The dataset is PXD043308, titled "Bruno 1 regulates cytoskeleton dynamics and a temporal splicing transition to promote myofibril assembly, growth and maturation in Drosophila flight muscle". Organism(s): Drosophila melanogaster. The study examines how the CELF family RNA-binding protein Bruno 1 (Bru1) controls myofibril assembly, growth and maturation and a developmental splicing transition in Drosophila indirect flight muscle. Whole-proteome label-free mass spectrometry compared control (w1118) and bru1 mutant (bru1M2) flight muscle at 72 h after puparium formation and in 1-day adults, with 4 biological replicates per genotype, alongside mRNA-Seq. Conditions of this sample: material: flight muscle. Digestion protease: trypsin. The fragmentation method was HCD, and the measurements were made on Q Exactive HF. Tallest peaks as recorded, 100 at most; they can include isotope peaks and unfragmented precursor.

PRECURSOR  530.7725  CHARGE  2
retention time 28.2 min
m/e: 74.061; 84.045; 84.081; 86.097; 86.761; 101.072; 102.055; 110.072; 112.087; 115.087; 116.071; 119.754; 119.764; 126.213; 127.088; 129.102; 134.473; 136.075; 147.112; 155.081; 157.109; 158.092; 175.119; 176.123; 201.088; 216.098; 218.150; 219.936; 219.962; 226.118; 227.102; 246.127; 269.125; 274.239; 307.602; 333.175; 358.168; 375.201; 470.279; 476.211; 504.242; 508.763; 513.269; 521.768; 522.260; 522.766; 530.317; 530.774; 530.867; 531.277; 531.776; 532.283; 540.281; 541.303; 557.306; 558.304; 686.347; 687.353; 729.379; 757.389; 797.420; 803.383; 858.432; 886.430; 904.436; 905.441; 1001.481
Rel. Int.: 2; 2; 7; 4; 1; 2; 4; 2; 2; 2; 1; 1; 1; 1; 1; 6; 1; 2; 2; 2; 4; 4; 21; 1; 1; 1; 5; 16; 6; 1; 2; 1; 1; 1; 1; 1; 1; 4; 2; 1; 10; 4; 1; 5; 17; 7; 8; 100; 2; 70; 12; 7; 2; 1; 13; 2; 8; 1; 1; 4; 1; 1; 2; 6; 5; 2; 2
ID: RTALDEAER
Probability: 99%
Elemental formula: C42H73N15O17 | Bond coverage: 6 of 8 | Protein match: Alpha-actinin, sarcomeric (Actn, P18091) | Organism: Drosophila melanogaster | Stretches of unproven order: A3-D5
Annotated peaks: imm. T (74.061) | imm. E-18 (84.045) | imm. L/I (86.097) | imm. E (102.055) | imm. R-17 (112.087) | y1-18 (157.109) | y1-17 (158.092) | y1 (175.119) | y1 13C (176.123) | int. EA (201.088) | y3-17 (358.168) | y3 (375.201) | y4 (504.242) | p-18^2+ (521.768) | p-17^2+ (522.260) | p-17^2+ 13C (522.766) | p^2+ (530.774) | p^2+ 13C (531.277) | p^2+ 13C2 (531.776) | b5-17 (540.281) | b5 (557.306) | b5 13C (558.304) | b6 (686.347) | b6 13C (687.353) | b7 (757.389) | y7 (803.383) | a8 (858.432) | b8 (886.430) | y8 (904.436) | y8 13C (905.441)